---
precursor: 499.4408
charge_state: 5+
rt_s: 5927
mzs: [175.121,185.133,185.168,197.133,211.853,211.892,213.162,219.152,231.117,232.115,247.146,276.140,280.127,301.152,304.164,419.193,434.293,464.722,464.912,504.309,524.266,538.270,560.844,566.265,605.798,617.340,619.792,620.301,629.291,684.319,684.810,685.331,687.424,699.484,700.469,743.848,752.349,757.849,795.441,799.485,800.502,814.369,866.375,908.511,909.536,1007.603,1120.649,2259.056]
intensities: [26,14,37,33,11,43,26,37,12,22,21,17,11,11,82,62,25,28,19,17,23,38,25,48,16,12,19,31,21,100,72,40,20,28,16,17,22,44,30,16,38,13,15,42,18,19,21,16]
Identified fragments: 684.319 is b12(2+) | 304.164 is y2 | 419.193 is y3 | 566.265 is y4 | 757.849 is b13(2+) | 538.270 is b10(2+) | 464.722 is b9(2+) | 175.121 is y1 | 752.349 is y5 | 619.792 is b11(2+) | 866.375 is y6
Call: STHHLASHGFYEFLNWFDER (prob. 0.99)
Mods: none
Chemical formula: C116H153N31O32
Monoisotopic mass: 2492.1298 Da
Precursor error: +15.1 ppm
Matched intensity: 35%
Bond coverage: 11 of 19
Protein: Dolichyl-diphosphooligosaccharide--protein glycosyltransferase subunit STT3B (STT3B, Q8TCJ2)
Species: Homo sapiens
Neutral mass: 2492.168 Da
Order not shown by the fragments: S1-G9

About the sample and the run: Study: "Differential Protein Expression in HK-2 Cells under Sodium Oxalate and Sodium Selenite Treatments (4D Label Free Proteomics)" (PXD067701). This sample is of Homo sapiens origin. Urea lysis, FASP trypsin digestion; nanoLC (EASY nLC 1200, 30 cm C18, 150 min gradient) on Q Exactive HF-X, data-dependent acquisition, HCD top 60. Experimental condition: strain: HK-2; material: cells. Digested with trypsin. Spectra were acquired by HCD fragmentation.